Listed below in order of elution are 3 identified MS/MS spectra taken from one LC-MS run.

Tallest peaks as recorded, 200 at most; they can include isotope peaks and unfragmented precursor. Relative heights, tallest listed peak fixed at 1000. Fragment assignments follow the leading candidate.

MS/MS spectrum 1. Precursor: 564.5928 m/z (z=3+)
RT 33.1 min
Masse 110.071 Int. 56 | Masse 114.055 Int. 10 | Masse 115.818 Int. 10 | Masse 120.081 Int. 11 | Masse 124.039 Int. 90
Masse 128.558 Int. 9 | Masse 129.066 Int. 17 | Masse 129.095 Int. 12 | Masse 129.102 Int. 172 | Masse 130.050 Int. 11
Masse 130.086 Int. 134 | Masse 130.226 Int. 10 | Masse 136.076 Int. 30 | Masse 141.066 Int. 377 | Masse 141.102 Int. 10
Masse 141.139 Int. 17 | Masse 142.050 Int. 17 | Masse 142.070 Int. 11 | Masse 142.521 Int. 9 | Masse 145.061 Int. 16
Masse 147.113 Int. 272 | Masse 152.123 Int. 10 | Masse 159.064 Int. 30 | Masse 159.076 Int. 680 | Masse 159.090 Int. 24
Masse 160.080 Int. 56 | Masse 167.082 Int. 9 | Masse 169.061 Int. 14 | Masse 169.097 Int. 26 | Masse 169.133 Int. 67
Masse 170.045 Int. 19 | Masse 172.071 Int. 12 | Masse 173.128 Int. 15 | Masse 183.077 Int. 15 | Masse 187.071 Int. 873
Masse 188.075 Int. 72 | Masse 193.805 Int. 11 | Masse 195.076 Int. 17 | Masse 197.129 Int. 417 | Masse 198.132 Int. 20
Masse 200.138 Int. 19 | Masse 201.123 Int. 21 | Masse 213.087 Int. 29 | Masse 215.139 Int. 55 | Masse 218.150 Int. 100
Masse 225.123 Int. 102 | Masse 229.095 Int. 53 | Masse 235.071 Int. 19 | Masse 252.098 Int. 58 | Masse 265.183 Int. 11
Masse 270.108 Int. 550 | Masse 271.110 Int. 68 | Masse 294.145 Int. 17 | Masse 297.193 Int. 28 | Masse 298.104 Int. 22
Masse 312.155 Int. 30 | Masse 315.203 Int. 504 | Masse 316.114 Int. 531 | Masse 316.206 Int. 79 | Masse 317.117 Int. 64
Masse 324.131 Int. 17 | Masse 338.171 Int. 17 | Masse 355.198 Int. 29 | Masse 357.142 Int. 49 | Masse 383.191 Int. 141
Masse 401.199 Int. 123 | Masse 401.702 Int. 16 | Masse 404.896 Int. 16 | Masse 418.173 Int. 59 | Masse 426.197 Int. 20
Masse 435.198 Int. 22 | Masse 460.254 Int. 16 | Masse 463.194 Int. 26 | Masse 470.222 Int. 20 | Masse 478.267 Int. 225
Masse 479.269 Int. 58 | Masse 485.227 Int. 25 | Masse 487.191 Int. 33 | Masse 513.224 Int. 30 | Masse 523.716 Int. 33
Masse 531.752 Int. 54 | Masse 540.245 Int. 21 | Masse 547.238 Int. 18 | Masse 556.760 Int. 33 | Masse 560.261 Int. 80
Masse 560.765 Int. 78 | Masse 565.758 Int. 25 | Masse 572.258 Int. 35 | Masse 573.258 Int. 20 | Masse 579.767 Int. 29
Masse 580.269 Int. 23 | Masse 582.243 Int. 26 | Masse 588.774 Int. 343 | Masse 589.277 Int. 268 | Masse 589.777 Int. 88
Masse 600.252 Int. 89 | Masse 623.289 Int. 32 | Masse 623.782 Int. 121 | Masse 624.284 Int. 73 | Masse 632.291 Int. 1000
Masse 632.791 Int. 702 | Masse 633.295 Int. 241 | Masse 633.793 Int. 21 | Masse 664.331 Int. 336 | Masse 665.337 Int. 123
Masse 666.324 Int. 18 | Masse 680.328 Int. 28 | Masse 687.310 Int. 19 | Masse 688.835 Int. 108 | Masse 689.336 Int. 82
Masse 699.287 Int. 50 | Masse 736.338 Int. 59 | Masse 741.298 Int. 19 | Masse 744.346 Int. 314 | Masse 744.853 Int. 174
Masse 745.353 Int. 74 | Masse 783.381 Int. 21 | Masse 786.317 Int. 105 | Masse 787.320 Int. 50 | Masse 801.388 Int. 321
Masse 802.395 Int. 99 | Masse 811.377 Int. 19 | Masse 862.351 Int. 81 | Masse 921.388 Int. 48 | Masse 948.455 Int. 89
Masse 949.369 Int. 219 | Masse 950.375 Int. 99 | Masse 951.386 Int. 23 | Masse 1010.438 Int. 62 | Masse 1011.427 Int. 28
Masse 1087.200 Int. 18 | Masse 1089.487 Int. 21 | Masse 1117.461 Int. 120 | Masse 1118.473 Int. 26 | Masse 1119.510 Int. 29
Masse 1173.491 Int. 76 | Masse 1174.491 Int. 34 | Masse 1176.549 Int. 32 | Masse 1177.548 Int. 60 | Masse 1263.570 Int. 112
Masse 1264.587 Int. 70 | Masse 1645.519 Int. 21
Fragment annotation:
y1 +K	147.113
y2 +A	218.150
y3 +P	315.203
y4 +Y	478.267
y6 +GE	664.331
y7 +H	801.388
y7^2	401.199
y8 +F	948.455
y9^2 +N	531.752
y10 +G	1119.510
y10^2	560.261
y11 +G	1176.549
y11^2	588.774
y12 +S	1263.570
y12^2	632.291
y1-H2O	129.102
y1-NH3	130.086
y2-H2O	200.138
y2-NH3	201.123
y3-H2O	297.193
y4-H2O	460.254
y7-H2O	783.381
y11-H2O^2	579.767
y12-H2O^2	623.289
y12-NH3^2	623.782
b10-H2O	1010.438
b10-NH3	1011.427
int(GGN)	229.095
int(HGE)	324.131
int(HGEY)	487.191
H immonium	110.071
F immonium	120.081
Y immonium	136.076
y3 isotope	316.206
y7^2 isotope	401.702
y4 isotope	479.269
y10^2 isotope	560.765
y11-H2O^2 isotope	580.269
y11^2 isotope	589.277
y11^2 2nd isotope	589.777
y12-NH3^2 isotope	624.284
y12^2 isotope	632.791
y12^2 2nd isotope	633.295
y12^2 3rd isotope	633.793
y6 isotope	665.337
y7 isotope	802.395
Peptide candidates:
1. (+42.01)-GETVSGGNFHGEYPAK - 0.99

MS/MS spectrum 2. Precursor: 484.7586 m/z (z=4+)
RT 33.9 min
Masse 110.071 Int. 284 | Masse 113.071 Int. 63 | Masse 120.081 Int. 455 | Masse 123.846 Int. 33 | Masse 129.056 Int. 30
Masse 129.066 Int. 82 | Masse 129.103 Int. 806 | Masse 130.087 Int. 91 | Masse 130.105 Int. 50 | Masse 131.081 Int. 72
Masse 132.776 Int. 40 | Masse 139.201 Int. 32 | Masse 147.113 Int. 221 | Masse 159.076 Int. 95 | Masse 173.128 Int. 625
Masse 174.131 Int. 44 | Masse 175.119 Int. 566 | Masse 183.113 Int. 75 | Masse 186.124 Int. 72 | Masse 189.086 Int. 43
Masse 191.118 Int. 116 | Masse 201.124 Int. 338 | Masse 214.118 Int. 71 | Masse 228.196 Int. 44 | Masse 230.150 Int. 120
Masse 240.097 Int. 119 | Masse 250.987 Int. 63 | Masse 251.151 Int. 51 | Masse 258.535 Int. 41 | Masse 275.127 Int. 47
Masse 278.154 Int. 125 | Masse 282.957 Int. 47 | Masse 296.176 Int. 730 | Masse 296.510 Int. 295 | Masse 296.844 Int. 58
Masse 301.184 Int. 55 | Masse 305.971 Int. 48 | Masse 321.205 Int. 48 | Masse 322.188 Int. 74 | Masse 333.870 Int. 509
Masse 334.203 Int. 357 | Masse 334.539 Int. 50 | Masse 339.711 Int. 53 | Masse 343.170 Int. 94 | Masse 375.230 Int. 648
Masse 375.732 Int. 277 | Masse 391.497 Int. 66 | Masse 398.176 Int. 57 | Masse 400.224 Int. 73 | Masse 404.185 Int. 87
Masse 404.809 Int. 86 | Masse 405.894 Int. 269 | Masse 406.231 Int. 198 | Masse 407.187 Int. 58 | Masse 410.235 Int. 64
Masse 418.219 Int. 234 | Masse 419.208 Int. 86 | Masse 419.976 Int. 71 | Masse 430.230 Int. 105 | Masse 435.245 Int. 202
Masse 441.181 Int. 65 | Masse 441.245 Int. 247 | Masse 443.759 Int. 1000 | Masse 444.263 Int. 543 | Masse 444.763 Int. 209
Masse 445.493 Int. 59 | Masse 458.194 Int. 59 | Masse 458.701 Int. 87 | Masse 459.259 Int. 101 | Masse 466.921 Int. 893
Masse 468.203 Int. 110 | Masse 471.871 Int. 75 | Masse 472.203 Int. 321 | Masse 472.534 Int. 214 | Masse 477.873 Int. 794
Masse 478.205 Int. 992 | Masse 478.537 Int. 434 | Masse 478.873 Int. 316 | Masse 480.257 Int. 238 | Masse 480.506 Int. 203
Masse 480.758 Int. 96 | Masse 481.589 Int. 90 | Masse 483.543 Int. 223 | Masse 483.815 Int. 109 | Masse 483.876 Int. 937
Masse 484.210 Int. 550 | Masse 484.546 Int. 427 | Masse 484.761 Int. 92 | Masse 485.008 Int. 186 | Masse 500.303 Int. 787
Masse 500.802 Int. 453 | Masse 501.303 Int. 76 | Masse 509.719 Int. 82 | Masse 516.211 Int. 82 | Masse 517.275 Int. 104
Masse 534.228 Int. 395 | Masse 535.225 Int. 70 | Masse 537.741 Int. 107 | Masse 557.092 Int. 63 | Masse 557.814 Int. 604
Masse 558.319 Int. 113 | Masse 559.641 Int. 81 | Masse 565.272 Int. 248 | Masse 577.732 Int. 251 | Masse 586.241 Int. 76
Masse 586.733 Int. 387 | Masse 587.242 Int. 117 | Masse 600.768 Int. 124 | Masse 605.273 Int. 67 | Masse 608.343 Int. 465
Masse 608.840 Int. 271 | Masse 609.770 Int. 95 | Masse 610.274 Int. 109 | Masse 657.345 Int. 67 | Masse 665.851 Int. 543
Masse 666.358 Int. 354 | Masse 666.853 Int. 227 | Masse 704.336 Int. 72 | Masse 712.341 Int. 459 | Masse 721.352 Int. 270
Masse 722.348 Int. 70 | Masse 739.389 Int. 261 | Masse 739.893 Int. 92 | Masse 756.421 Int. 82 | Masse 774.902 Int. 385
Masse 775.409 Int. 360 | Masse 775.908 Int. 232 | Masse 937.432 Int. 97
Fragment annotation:
y1 +R	175.119
y5^2	339.711
y6^2 +A	375.230
y7^2 +H	443.759
y7^3	296.176
y8^2 +I	500.303
y8^3	333.870
y9^2 +D	557.814
y10^2 +T	608.343
y10^3	405.894
y11^2 +D	665.851
y12^2 +F	739.389
y13^2 +A	774.902
y14^3 +K	559.641
b2 +GT	159.076
b5 +TKA	459.259
b7 +FD	721.352
b9 +TD	937.432
y7-NH3^2	435.245
y11-NH3^2	657.345
b5-H2O	441.245
a2	131.081
p-H2O^4	480.257
p-NH3^4	480.506
p^4	484.761
int(TK)	230.150
int(IH)	251.151
int(TKA)	301.184
int(IHA)	322.188
H immonium	110.071
F immonium	120.081
y7^3 isotope	296.510
y7^3 2nd isotope	296.844
y8^3 isotope	334.203
y8^3 2nd isotope	334.539
y6^2 isotope	375.732
y10^3 isotope	406.231
y7^2 isotope	444.263
y7^2 2nd isotope	444.763
p-NH3^4 isotope	480.758
p^4 isotope	485.008
y8^2 isotope	500.802
y8^2 2nd isotope	501.303
y9^2 isotope	558.319
y10^2 isotope	608.840
y11^2 isotope	666.358
y12^2 isotope	739.893
y13^2 isotope	775.409
y13^2 2nd isotope	775.908
Peptide candidates:
1. GTTKAFDTDIHALRPHR - 0.99

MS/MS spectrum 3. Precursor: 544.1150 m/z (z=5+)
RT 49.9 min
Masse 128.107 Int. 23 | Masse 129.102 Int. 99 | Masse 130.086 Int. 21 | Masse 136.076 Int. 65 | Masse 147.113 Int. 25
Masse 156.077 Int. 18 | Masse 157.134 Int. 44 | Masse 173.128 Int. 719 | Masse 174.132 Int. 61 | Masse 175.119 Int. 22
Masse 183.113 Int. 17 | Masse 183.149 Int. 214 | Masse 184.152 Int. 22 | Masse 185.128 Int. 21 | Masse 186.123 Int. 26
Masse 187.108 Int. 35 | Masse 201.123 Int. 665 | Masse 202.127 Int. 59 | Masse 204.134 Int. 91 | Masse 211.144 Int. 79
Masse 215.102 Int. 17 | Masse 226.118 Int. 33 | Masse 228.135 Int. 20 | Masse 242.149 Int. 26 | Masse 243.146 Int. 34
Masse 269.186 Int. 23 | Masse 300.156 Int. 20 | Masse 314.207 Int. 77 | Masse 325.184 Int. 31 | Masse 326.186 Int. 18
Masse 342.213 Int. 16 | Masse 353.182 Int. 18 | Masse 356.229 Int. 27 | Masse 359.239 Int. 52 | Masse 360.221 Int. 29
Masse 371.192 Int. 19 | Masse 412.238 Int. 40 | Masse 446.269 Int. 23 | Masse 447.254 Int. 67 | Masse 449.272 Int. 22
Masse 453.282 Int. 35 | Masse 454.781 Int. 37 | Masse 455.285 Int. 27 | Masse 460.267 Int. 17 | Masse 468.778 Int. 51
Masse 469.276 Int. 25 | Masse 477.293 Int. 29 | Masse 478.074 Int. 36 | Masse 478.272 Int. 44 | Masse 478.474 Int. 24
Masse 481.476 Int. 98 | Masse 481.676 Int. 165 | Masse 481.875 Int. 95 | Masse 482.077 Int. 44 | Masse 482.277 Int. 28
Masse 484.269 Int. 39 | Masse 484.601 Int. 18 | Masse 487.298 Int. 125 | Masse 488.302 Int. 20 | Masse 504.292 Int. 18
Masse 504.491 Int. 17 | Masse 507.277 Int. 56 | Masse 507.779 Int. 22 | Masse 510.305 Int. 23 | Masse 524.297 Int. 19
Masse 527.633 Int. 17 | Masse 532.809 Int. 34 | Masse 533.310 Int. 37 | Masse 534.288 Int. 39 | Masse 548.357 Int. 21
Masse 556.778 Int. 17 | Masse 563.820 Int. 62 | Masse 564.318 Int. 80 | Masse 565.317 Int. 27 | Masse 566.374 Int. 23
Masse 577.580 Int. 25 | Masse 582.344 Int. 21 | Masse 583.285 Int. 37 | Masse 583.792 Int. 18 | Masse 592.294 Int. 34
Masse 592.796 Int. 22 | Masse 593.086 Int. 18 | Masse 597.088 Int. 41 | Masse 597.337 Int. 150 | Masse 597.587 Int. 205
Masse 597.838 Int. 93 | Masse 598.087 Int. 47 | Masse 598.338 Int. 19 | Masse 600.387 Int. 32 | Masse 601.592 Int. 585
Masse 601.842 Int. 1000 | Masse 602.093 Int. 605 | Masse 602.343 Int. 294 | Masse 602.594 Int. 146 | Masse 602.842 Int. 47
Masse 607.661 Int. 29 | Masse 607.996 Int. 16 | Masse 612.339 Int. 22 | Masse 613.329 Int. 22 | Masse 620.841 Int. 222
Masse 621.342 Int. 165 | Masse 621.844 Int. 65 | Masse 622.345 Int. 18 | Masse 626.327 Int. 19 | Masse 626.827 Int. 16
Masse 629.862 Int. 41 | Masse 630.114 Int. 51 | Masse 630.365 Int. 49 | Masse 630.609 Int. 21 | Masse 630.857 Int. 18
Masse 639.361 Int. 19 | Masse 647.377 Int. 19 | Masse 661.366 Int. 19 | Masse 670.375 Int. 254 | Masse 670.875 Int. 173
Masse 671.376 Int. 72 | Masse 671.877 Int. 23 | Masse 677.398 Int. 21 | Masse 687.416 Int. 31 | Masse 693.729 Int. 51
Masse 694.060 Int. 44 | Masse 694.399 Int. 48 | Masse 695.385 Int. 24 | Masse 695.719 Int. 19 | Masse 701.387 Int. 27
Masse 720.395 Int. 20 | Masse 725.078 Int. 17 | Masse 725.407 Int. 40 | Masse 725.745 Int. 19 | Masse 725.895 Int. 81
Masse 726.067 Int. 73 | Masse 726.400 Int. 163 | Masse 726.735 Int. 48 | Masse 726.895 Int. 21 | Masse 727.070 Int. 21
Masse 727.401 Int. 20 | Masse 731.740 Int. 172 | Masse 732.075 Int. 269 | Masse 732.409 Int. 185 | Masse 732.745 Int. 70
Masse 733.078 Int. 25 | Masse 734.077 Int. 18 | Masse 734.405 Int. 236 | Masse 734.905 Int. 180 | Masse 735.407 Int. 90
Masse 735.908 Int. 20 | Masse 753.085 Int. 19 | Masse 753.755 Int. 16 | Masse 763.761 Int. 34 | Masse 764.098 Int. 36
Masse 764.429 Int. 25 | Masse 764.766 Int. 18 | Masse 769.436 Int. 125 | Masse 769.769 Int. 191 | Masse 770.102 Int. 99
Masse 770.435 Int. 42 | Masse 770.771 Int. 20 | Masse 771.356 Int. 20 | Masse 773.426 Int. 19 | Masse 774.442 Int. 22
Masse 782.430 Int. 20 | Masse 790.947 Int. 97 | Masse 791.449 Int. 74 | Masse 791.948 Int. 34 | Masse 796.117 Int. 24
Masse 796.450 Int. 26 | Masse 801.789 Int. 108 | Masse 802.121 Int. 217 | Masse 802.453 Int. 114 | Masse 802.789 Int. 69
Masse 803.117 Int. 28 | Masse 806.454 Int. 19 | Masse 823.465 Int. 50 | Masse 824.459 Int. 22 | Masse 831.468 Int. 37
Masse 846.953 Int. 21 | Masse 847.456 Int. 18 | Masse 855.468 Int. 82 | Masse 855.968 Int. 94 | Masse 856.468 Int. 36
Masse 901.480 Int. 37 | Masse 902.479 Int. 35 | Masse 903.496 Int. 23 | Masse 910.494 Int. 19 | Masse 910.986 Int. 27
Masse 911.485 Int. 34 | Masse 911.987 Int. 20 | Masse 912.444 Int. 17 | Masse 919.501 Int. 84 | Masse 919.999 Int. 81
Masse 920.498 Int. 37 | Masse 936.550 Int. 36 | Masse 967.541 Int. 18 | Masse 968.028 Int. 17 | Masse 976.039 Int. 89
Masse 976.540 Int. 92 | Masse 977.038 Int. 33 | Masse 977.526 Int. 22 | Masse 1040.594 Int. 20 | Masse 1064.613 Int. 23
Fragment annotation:
y1 +K	147.113
y2 +G	204.134
y4 +GV	360.221
y5 +S	447.254
y6 +S	534.288
y10^2	507.277
y11^2 +L	563.820
y12^2 +N	620.841
y13^2 +V	670.375
y14^2 +Q	734.405
y15^2 +L	790.947
y15^3	527.633
y16^2 +E	855.468
y17^2 +Q	919.501
y17^3	613.329
y18^2 +L	976.039
y19^3 +K	693.729
y20^3 +N	731.740
y21^3 +I	769.436
y22^3 +P	801.789
y22^5	481.476
b2 +TV	201.123
b3 +I	314.207
y1-H2O	129.102
y1-NH3	130.086
y2-H2O	186.123
y2-NH3	187.108
y4-H2O	342.213
y13-H2O^2	661.366
y14-NH3^2	725.895
y15-NH3^2	782.430
y16-NH3^2	846.953
y17-H2O^2	910.494
y17-NH3^2	910.986
b2-H2O	183.113
a2	173.128
int(PIN)	325.184
int(LQE-H2O)	353.182
int(INK)	356.229
int(LQE)	371.192
int(PINK)	453.282
a2 isotope	174.132
b2 isotope	202.127
y22^5 isotope	481.676
y22^5 2nd isotope	481.875
y22^5 3rd isotope	482.077
y10^2 isotope	507.779
y11^2 isotope	564.318
y12^2 isotope	621.342
y12^2 2nd isotope	621.844
y12^2 3rd isotope	622.345
y13^2 isotope	670.875
y13^2 2nd isotope	671.376
y13^2 3rd isotope	671.877
y19^3 isotope	694.060
y19^3 2nd isotope	694.399
y20^3 isotope	732.075
y20^3 2nd isotope	732.409
y20^3 3rd isotope	732.745
y14^2 isotope	734.905
y14^2 2nd isotope	735.407
y14^2 3rd isotope	735.908
y21^3 isotope	769.769
y21^3 2nd isotope	770.102
y21^3 3rd isotope	770.435
y15^2 isotope	791.449
y15^2 2nd isotope	791.948
y22^3 isotope	802.121
y22^3 2nd isotope	802.453
y22^3 3rd isotope	802.789
y16-NH3^2 isotope	847.456
y16^2 isotope	855.968
y16^2 2nd isotope	856.468
y17-NH3^2 isotope	911.485
y17-NH3^2 2nd isotope	911.987
y17^2 isotope	919.999
y17^2 2nd isotope	920.498
y18^2 isotope	976.540
y18^2 2nd isotope	977.038
Peptide candidates:
1. TVIPINKLQELQVNLVRSHSSGVGK - 0.99

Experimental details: Biological source: Homo sapiens. Peptides were produced with trypsin as the protease. Precursor fragmentation: HCD.